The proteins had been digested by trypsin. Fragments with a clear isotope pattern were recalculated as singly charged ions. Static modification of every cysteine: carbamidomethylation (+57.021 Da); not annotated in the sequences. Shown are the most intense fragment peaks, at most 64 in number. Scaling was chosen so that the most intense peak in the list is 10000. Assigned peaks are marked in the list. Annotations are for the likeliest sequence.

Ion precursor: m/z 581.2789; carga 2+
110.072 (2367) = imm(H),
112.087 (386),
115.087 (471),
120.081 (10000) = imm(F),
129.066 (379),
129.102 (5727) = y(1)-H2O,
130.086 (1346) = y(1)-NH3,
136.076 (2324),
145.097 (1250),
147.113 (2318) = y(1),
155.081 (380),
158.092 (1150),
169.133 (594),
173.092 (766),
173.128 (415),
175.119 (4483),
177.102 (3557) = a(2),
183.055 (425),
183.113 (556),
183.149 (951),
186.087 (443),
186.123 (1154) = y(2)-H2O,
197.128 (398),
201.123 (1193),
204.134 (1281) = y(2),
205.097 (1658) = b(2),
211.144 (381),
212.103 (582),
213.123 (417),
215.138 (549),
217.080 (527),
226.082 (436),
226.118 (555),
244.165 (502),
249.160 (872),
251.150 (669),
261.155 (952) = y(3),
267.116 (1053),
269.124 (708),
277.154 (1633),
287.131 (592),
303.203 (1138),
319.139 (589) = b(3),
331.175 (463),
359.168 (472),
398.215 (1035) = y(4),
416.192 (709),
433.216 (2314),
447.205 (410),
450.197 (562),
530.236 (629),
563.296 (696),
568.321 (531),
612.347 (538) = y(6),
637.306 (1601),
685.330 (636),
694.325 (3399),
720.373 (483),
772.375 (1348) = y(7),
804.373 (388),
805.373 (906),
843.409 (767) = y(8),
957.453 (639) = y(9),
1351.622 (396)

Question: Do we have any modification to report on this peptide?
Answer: None to report.

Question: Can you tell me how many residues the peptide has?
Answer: Residue count: 11.

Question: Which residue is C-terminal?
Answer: It is lysine (K).

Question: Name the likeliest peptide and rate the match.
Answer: GFNACTLHGGK (firm, 99%)

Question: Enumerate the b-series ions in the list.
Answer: b2 and b3.

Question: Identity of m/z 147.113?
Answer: m/z 147.113 corresponds to y(1), i.e. the last residue (K), charge 1+.